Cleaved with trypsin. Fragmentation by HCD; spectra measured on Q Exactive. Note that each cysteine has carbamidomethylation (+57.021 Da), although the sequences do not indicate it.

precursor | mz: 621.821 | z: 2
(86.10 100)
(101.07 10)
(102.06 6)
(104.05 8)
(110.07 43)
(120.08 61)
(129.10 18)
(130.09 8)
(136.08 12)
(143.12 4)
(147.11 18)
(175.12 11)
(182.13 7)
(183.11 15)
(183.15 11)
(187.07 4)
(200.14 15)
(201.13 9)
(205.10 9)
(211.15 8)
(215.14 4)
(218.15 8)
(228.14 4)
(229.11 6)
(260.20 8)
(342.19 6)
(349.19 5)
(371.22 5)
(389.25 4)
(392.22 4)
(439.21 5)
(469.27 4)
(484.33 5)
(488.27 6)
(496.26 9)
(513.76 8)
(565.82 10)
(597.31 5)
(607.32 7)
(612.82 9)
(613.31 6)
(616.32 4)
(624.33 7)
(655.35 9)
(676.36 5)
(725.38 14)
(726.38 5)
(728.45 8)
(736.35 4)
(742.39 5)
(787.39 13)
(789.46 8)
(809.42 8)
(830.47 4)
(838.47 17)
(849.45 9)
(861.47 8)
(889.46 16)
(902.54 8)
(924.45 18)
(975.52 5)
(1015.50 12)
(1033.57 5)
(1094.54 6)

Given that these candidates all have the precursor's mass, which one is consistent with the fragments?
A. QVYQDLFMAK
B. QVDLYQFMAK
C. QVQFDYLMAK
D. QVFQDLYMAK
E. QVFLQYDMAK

Candidate B. Matches (b and y ions) = 6 for A, 8 for B, 5 for C, 5 for D and 5 for E.

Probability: 0.99
What each peak is: 86.10 [immonium L/I], 101.07 [a1], 104.05 [immonium M], 120.08 [immonium F], 129.10 [y1-H2O], 130.09 [y1-NH3], 136.08 [immonium Y], 147.11 [y1], 200.14 [a2], 201.13 [y2-NH3], 218.15 [y2], 228.14 [b2], 349.19 [y3], 496.26 [y4], 612.82 [precursor-H2O++], 613.31 [precursor-NH3++], 624.33 [y5], 787.39 [y6], 1015.50 [y8]